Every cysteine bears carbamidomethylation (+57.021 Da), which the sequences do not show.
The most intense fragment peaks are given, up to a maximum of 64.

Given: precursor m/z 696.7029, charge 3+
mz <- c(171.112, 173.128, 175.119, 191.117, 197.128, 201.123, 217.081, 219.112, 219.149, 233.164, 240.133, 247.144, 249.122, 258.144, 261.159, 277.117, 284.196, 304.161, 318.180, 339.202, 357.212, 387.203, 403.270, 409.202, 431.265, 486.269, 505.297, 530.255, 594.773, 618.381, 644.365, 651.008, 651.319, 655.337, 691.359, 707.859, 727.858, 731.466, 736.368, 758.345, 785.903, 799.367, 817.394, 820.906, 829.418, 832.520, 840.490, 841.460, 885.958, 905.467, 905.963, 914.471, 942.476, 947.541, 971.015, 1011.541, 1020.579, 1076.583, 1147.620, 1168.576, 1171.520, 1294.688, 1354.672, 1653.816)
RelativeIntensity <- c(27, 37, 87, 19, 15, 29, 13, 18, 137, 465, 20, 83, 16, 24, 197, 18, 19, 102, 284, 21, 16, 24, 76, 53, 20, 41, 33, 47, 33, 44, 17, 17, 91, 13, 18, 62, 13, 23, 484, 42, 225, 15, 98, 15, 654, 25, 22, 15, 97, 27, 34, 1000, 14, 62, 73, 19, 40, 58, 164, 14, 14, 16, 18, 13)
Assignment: FLGLSVGLIQQDMRPEER
How sure: secure
Runners-up: n/a
Mods: none | Molecular formula: C91H150N26O28S | Theoretical neutral mass: 2087.0834 Da | Explained intensity: 80% | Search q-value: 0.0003
Ion assignments: y16 2+ at 914.471, y14 2+ at 829.418, y12 2+ at 736.368, a2 at 233.164, b3 at 318.180, y13 2+ at 785.903, b2 at 261.159, y2 at 304.161, y6 at 817.394, y15 2+ at 885.958, y10 2+ at 651.319, y1 at 175.119, a4 at 403.270, y17 2+ at 971.015, y11 2+ at 707.859, y6 2+ at 409.202, y4 at 530.255, internal LS-CO at 173.128, y16-NH3 2+ at 905.963, y9 2+ at 594.773, internal LS at 201.123, y16-H2O 2+ at 905.467, internal LG at 171.112, internal GLS at 258.144, b4 at 431.265, internal GLS-H2O at 240.133, internal LGL at 284.196, internal GLSV at 357.212, y14-NH3 2+ at 820.906, y9-NH3 at 1171.520, y12-NH3 2+ at 727.858

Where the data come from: Sample conditions: organism: Synechococcus; treatment: uninfected. Proteins were proteolysed with trypsin. Measured on Q Exactive (HCD).